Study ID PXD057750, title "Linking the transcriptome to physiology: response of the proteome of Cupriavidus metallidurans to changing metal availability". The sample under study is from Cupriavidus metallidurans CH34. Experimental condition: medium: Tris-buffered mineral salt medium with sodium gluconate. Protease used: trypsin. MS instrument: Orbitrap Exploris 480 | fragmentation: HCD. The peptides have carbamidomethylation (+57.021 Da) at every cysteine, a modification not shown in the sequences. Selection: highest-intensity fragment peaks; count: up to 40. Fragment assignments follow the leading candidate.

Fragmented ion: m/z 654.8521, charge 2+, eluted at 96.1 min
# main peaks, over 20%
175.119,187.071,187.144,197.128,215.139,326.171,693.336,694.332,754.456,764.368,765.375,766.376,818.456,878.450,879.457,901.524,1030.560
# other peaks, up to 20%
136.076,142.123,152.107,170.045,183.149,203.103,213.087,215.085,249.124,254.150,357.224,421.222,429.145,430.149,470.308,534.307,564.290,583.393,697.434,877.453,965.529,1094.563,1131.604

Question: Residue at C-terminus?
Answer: Arginine, written R.

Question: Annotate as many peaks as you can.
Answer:
y1 +R: 175.119
y3 +VM[+15.9949]: 421.222
y4 +L: 534.307
y7 +GNL: 818.456
y8 +F: 965.529
y9 +E: 1094.563
b2 +LT: 215.139
y3-CH4SO: 357.224
y4-CH4SO: 470.308
y5-CH4SO: 583.393
y6-CH4SO: 697.434
y7-CH4SO: 754.456
y8-CH4SO: 901.524
y9-CH4SO: 1030.560
b2-H2O: 197.128
b3-H2O: 326.171
a2: 187.144

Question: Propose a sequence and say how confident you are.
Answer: LTEFGNLLVM[+15.9949]R
Estimated probability: 0.99

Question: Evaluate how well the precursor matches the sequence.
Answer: The m/z calculates to 654.8527, so the error is -0.8 ppm.